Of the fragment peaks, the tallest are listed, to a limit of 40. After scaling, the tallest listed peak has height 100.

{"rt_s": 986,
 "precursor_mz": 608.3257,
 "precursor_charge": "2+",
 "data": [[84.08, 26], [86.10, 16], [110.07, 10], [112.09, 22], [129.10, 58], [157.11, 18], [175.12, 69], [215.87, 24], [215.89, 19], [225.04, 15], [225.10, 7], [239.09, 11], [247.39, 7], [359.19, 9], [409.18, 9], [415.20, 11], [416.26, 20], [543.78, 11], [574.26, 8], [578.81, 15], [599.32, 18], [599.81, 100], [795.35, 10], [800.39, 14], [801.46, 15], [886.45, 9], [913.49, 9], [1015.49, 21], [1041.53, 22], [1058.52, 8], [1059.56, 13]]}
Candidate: REEQKELQR (confident, 98%)
Modified residues: none; Molecular formula: C49H86N18O18; Calculated mass: 1214.6367 Da; Intensity explained: 60%; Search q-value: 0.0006; From protein: Nitric oxide synthase-interacting protein (Nosip, Q9D6T0); Neutral mass: 1214.637 Da; Order not shown by the fragments: Q4-E6
Peak assignments: 84.08 -> immonium K-NH3, 86.10 -> immonium L/I, 112.09 -> immonium R-NH3, 157.11 -> y1-H2O, 175.12 -> y1, 415.20 -> b3, 416.26 -> y3, 599.32 -> precursor-H2O++, 599.81 -> precursor-NH3++, 800.39 -> b6, 801.46 -> y6, 913.49 -> b7, 1041.53 -> b8, 1059.56 -> y8

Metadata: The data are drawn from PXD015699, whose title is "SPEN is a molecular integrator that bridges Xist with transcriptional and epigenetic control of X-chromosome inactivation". The sample analysed here came from Mus musculus. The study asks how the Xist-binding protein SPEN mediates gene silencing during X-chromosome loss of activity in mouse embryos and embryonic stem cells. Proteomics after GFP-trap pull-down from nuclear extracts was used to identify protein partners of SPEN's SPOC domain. The sample: material: nuclear extract; extract: GFP-trap immunoprecipitate. The protease used was trypsin. The mass spectrometer used was Q Exactive HF-X, with HCD as the fragmentation method.